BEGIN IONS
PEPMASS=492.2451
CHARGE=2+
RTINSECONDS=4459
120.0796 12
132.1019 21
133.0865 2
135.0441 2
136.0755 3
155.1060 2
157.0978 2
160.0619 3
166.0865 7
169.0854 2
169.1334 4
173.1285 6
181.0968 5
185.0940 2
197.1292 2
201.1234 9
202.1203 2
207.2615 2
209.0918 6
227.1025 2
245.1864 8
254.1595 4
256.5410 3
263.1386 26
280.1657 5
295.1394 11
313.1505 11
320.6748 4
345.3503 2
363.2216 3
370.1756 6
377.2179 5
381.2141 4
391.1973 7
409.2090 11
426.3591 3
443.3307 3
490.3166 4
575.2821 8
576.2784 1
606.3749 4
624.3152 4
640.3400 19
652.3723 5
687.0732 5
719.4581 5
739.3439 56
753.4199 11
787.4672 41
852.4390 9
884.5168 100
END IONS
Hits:
#1 (-17.03)-QPVTPSQPF | 0.99
Formula: C46H66N10O14
Monoisotopic mass: 982.4760 Da
Precursor mass error: -0.4 ppm
From protein: SERTA domain-containing protein 2 (SERTAD2, Q14140)
Protein positions: 289-297
Species: Homo sapiens
Precursor neutral mass: 982.476 Da
Residues whose order the peaks leave open: Q1-P2, V3-T4, P5-S6
Peak labels: 120.0796 = imm. F, 166.0865 = y1, 181.0968 = a2, 209.0918 = b2, 263.1386 = y2, 280.1657 = a3, 381.2141 = a4, 391.1973 = y3, 409.2090 = b4, 575.2821 = y5

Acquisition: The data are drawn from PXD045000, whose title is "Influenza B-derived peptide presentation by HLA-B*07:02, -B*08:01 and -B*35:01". The sample originates from Homo sapiens. The sample: strain: C1R.B*07:02; material: B-lymphoblastoid cells; genotype: transfected with HLA-B*07:02; treatment: uninfected; extract: HLA class I peptides immunopurified with W6/32 antibody; fraction: pool 3. There was no protease digestion in this experiment. Acquisition instrument: Q Exactive.